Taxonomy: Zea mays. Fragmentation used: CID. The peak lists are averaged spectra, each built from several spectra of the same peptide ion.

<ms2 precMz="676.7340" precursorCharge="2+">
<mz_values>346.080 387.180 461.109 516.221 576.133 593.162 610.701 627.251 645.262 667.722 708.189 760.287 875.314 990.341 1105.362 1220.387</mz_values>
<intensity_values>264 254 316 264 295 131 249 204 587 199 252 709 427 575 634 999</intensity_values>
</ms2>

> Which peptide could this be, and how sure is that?
KEEEEDDDDDN
Assignment confidence: 0.99
Next best: nothing close

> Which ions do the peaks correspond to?
b10 1220.387, b6 760.287, b9 1105.362, b5 645.262, b8 990.341, b7 875.314, y4-NH3 461.109, y5-NH3 576.133, y3-NH3 346.080, b4 516.221, b3 387.180, y6 708.189, b10++ 610.701, b5-H2O 627.251, p-H2O++ 667.722, y5 593.162

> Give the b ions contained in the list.
b3, b4, b5, b6, b7, b8, b9 and b10.

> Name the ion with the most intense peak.
m/z: 1220.387 | Ion: b10 | Description: the first 10 residues (KEEEEDDDDD), charge 1+